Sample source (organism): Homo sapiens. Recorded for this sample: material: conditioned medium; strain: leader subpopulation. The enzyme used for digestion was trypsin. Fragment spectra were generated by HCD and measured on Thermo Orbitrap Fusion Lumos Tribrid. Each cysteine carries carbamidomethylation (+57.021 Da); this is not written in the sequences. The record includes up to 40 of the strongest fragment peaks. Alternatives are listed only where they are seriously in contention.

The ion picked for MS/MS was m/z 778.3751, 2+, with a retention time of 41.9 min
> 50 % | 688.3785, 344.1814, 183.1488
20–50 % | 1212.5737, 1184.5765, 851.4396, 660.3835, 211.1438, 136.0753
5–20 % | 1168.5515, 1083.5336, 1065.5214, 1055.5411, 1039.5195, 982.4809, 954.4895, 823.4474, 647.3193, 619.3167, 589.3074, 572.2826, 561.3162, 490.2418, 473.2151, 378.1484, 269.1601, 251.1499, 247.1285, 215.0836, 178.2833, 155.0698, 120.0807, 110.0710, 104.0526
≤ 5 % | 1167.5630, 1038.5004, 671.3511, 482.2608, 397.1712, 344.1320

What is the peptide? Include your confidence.
1) RGFEVVYMTEPID [near certain, 99%]

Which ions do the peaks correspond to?
104.05 = imm M | 120.08 = imm F | 136.08 = imm Y | 183.15 = PI-CO internal | 211.14 = PI internal | 247.13 = y2+ | 344.18 = y3+ | 490.24 = b4+ | 561.32 = a5+ | 572.28 = b5-NH3+ | 589.31 = b5+ | 660.38 = a6+ | 671.35 = b6-NH3+ | 688.38 = b6+ | 823.45 = a7+ | 851.44 = b7+ | 954.49 = a8+ | 982.48 = b8+ | 1065.52 = b9-H2O+ | 1083.53 = b9+ | 1184.58 = a10+ | 1212.57 = b10+